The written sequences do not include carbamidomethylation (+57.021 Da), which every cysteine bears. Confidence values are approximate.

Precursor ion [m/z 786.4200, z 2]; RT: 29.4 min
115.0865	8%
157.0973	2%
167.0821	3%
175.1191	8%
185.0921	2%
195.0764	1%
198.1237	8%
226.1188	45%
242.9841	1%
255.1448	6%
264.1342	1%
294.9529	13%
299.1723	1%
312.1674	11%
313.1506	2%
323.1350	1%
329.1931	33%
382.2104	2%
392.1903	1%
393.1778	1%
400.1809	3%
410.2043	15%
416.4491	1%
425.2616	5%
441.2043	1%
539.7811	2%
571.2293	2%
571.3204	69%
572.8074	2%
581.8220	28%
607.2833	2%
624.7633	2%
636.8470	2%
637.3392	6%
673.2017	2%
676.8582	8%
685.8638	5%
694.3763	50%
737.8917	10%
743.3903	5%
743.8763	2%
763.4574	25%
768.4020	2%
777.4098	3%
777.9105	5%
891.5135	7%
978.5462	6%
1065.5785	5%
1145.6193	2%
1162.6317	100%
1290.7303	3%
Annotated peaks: 175.12 [y1 +R] | 425.26 [y3 +IH] | 763.46 [y6 +PLQ] | 891.51 [y7 +Q] | 978.55 [y8 +S] | 1065.58 [y9 +S] | 1162.63 [y10 +P] | 581.82 [y10++] | 694.38 [y12++ +PQ] | 737.89 [y13++ +S] | 185.09 [b2 +PS] | 410.20 [b4 +PQ] | 636.85 [y11-H2O++] | 637.34 [y11-NH3++] | 685.86 [y12-NH3++] | 167.08 [b2-H2O] | 264.13 [b3-H2O] | 392.19 [b4-H2O] | 393.18 [b4-NH3] | 157.10 [a2] | 382.21 [a4] | 777.41 [p-H2O++] | 777.91 [p-NH3++] | 198.12 [internal-PQ-CO] | 226.12 [internal-PQ] | 313.15 [internal-SPQ] | 400.18 [internal-QPSS]
Top candidate: PSPQPSSQPLQIHR - 0.99
PTMs: none | Formula: C68H110N22O21 | Explained intensity: 66% | Backbone bonds with an ion: 9 of 13 | Precursor neutral mass: 1570.825 Da | Order taken from the database: P3-Q4, P9-Q11, I12-H13

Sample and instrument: The origin of the sample is Homo sapiens. Frag. method: HCD.